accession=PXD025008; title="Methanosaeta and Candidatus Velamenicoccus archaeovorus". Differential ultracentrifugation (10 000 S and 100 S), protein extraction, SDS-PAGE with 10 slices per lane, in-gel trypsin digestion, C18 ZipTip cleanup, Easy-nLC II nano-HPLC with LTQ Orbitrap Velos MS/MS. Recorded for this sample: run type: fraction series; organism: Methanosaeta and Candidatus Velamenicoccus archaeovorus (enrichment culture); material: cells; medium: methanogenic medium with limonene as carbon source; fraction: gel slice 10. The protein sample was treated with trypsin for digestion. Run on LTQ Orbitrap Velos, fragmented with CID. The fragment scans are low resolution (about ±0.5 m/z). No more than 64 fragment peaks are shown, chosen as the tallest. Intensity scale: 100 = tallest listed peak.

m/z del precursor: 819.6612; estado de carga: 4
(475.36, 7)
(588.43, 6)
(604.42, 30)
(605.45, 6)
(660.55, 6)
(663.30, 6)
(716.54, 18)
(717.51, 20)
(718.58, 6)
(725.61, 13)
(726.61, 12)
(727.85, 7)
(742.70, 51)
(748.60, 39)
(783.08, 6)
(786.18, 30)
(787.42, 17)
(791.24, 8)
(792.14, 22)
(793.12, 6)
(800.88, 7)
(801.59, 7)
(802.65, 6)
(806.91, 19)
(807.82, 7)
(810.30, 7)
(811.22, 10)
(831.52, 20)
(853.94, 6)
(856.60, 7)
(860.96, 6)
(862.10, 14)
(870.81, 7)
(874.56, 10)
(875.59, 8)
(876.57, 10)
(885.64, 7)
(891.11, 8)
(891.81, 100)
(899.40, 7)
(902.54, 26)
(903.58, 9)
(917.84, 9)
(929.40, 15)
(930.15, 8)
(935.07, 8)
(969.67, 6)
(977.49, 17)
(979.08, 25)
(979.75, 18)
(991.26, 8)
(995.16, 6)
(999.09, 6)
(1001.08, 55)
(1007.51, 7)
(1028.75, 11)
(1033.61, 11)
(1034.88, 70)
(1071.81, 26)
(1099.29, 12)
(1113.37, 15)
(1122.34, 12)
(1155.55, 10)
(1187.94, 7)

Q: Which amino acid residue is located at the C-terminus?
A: R (arginine).

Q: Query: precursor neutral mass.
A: The neutral mass is 3274.616 Da, from (m/z − 1.00728) × 4.

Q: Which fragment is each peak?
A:
y4: 475.36
y5: 604.42
y6: 717.51
y8: 902.54
y9: 1033.61
y12^2+: 660.55
b9: 969.67
b17^2+: 929.40
b19^2+: 1007.51
b20^2+: 1071.81
b21^2+: 1122.34
b21^3+: 748.60
b22^2+: 1187.94
b25^3+: 891.81
b27^3+: 977.49
b28^3+: 1001.08
b29^3+: 1034.88
b21-H2O^2+: 1113.37
y7 or y15^2+: 831.52
b18^2+ or y27^3+: 979.08
y5 isotope: 605.45
y6 isotope: 718.58
y8 isotope: 903.58

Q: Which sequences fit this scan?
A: VEIGKDEVVITGMDKENVGQTMANIEQATR [confident]

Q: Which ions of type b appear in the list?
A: b9, b17, b19, b20, b21, b22, b25, b27, b28 and b29.

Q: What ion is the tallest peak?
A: m/z 891.81 represents b25^3+, namely the first 25 residues (VEIGKDEVVITGMDKENVGQTMANI), charge 3+.

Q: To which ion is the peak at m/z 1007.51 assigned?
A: m/z 1007.51 represents b19^2+, namely the first 19 residues (VEIGKDEVVITGMDKENVG), charge 2+.